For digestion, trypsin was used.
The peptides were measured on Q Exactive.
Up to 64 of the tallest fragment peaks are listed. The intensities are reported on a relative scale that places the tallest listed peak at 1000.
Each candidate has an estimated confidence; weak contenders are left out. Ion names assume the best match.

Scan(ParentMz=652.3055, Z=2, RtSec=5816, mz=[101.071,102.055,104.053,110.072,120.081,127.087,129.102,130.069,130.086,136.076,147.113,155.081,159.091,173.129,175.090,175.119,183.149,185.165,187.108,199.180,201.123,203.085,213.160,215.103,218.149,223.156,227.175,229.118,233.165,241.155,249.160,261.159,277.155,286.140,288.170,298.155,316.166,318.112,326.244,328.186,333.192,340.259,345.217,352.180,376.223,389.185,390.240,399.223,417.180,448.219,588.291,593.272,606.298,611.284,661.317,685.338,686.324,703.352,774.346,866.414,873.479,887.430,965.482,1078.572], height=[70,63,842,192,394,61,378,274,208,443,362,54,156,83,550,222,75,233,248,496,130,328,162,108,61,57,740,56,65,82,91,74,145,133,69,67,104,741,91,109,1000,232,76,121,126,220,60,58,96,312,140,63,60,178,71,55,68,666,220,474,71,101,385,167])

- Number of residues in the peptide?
  It has 10 residues.

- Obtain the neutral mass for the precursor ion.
  By the relation M = (m/z − 1.00728) × 2, M is 1302.596 Da.

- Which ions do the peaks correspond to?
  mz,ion
147.113,y1
333.192,y2
448.219,y3
611.284,y4
774.346,y5
887.430,y6
203.085,b2
318.112,b3
417.180,b4
129.102,y1-H2O
130.086,y1-NH3
316.166,y2-NH3
593.272,y4-H2O
175.090,a2
389.185,a4
185.165,int. VI-CO
187.108,int. DV-CO
213.160,int. VI
215.103,int. DV
249.160,int. IY-CO
277.155,int. IY
286.140,int. ADV
328.186,int. DVI
376.223,int. VIY
399.223,int. ADVI
104.053,imm M
136.076,imm Y
159.091,imm W

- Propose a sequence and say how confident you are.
  MADVIYYN[Deamidated]WK
Est. probability: 99%

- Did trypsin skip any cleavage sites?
  Zero missed sites.

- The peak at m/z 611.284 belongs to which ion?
  mz=611.284; ion=y4; description=the last 4 residues (YNWK), charge 1+